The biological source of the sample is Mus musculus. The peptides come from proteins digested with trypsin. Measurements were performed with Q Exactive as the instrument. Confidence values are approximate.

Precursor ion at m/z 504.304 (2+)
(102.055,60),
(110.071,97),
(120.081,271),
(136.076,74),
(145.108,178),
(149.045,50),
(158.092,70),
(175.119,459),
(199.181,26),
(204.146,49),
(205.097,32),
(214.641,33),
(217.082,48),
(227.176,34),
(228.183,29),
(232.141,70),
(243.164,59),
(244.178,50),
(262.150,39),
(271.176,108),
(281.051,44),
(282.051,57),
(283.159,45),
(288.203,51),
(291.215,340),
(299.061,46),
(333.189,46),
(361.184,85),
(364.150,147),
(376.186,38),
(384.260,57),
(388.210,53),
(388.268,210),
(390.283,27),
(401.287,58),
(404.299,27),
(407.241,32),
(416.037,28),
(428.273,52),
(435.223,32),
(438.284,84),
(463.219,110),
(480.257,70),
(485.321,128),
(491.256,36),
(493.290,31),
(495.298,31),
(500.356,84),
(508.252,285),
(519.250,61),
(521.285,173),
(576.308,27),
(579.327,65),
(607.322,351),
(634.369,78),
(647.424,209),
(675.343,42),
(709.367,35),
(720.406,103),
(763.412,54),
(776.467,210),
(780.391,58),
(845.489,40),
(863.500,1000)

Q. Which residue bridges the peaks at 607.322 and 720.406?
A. Subtraction gives 113.084, which matches the residue mass of leucine or isoleucine (L/I) (113.084).

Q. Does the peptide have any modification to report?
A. Reportable modification: yes; an iTRAQ 4-plex tag on the N-terminus.

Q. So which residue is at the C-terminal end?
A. Arginine (R).

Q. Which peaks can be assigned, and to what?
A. 175.12 = y1, 288.20 = y2, 401.29 = y3, 500.36 = y4, 647.42 = y5, 776.47 = y6, 232.14 = b1, 361.18 = b2, 508.25 = b3, 607.32 = b4, 720.41 = b5, 158.09 = y1-NH3, 271.18 = y2-NH3, 384.26 = y3-NH3, 204.15 = a1, 333.19 = a2, 480.26 = a3, 579.33 = a4, 495.30 = parent-H2O^2, 376.19 = internal-EFV, 102.06 = Imm-E, 120.08 = Imm-F, 145.11 = whole tag

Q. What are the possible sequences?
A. [iTRAQ4plex]-SEFVILR
Chance of being right: 99%